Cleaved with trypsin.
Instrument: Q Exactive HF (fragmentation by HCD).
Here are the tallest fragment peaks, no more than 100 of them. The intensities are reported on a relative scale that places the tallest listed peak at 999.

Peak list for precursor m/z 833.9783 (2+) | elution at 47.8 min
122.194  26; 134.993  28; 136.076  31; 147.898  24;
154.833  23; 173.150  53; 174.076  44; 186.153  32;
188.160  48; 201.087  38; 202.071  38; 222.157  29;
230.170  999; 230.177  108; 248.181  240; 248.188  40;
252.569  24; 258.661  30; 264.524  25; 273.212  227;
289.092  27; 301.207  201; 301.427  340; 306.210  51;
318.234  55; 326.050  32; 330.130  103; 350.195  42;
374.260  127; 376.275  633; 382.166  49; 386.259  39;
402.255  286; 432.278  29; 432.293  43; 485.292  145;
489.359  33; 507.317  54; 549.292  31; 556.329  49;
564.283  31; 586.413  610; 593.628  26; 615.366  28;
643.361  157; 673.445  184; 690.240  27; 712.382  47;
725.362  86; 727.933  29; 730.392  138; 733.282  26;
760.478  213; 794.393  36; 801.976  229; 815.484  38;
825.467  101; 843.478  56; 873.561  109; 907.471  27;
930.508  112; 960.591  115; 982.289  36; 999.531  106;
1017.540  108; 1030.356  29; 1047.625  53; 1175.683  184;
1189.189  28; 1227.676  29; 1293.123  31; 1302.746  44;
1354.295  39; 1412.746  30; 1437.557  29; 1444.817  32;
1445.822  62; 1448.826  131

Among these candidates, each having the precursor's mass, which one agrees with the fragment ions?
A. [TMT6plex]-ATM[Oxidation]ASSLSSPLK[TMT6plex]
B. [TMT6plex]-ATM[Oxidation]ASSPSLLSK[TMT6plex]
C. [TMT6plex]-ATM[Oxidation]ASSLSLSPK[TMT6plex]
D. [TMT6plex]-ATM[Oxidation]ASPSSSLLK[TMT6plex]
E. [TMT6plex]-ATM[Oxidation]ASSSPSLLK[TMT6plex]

The answer is A, [TMT6plex]-ATM[Oxidation]ASSLSSPLK[TMT6plex]. The number of matched b and y ions is 13 for A, 8 for B, 11 for C, 8 for D and 9 for E.

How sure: 99%
Peak assignments:
tag ion: 230.170
y1: 376.275
y3: 586.413
b2: 402.255
precursor-CH4SO++: 801.976
a1: 273.212
y5: 760.478
b1: 301.207
y4: 673.445
b5-CH4SO: 643.361
b3-CH4SO: 485.292
b6-CH4SO: 730.392
a2: 374.260
y7: 960.591
b8-CH4SO: 930.508
y6: 873.561
b9-CH4SO: 1017.540
precursor-NH3++: 825.467
b7-CH4SO: 843.478
y8: 1047.625
b4-CH4SO: 556.329
y11-CH4SO: 1302.746
b6: 794.393
y2: 489.359
b3: 549.292
b11-CH4SO: 1227.676
b7: 907.471